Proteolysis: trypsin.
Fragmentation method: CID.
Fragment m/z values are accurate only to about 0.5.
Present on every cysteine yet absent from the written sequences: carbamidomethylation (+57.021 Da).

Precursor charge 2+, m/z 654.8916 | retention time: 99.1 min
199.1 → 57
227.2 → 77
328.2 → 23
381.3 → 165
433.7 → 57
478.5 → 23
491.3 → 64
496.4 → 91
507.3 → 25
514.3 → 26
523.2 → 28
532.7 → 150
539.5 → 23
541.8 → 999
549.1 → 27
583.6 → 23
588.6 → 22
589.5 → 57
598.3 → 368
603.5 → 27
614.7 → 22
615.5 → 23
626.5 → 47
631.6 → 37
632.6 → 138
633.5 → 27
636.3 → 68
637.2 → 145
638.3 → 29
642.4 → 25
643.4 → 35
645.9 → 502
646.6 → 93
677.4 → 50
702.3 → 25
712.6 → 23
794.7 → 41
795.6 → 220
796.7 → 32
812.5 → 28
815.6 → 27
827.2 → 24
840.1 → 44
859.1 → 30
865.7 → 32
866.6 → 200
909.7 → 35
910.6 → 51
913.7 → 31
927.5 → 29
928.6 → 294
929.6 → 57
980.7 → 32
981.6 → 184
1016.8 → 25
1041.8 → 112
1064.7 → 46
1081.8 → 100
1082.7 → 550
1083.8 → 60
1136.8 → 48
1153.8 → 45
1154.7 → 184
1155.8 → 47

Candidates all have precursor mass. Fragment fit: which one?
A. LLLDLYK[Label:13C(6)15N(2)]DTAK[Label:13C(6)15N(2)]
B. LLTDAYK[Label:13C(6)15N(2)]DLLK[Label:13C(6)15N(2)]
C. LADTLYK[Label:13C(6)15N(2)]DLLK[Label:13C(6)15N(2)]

The answer is B.

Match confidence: 0.99
Fragment annotation:
- y3, 381.3
- y4, 496.4
- y5, 632.6
- y6, 795.6
- y7, 866.6
- y8, 981.6
- y9, 1082.7
- y9(2+), 541.8
- y10(2+), 598.3
- b3, 328.2
- b5, 514.3
- b6, 677.4
- b8, 928.6
- b9, 1041.8
- b10, 1154.7
- y5-NH3, 615.5
- y9-H2O, 1064.7
- b8-H2O, 910.6
- precursor-H2O(2+), 645.9
- y5+i, 633.5
- y6+i, 796.7
- b8+i, 929.6
- y9+i, 1083.8
- b10+i, 1155.8